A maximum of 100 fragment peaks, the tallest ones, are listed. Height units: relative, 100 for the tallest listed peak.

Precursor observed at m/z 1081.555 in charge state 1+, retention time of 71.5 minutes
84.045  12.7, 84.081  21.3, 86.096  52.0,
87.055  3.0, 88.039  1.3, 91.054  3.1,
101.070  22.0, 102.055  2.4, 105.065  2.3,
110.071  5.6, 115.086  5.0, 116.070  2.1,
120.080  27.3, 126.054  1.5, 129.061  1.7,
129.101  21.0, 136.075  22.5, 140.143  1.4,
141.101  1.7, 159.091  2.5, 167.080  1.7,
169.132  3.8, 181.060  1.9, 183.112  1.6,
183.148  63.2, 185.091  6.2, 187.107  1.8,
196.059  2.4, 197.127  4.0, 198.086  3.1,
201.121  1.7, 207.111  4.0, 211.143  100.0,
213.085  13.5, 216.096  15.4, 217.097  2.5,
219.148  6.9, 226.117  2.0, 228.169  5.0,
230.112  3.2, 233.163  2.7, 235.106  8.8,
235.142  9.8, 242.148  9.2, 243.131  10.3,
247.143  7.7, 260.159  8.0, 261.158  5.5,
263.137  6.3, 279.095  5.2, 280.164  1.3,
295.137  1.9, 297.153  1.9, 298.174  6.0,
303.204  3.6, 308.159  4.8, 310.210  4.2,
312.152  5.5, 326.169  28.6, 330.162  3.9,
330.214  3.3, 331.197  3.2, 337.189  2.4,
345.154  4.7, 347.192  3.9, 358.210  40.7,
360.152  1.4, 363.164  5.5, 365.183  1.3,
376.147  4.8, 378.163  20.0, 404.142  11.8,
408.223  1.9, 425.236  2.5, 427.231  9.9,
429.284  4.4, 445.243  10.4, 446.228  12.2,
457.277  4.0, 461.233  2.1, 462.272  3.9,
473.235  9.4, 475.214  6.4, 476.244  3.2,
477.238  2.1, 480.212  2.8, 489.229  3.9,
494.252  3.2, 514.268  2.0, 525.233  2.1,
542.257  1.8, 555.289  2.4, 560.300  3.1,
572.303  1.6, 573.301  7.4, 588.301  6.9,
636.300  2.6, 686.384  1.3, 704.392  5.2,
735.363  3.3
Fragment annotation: 260.159 [y2 +QL], 347.192 [y3 +S], 494.252 [y4 +F], 704.392 [y6 +PL], 263.137 [b2 +VY], 378.163 [b3 +D], 475.214 [b4 +P], 588.301 [b5 +L], 735.363 [b6 +F], 242.148 [y2-H2O], 476.244 [y4-H2O], 686.384 [y6-H2O], 235.142 [a2], 560.300 [a5], 326.169 [int(DPL)], 345.154 [int(FSQ-H2O)], 358.210 [int(PLF)], 363.164 [int(FSQ)], 376.147 [int(YDP)], 445.243 [int(PLFS)], 473.235 [int(DPLF)], 489.229 [int(YDPL)], 573.301 [int(PLFSQ)], 84.045 [immonium Q-NH3], 86.096 [immonium L/I], 88.039 [immonium D], 101.070 [immonium Q], 120.080 [immonium F], 136.075 [immonium Y]
Candidates, best first:
  VYDPLFSQL (near certain)
PTMs: none | Calculated monoisotopic mass: 1080.5492 Da | Bonds covered: 6 of 8 | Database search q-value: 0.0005 | From protein: SRR1-like protein (SRRD, Q9UH36) | Residues: 178-186 | Species: Homo sapiens | Neutral mass: 1080.548 Da | Order taken from the database: V1-Y2, Q8-L9

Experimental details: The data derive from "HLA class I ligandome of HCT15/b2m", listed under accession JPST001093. Species: Homo sapiens. The peptides under study were measured in the absence of a protease digestion step. MS instrument: Q Exactive.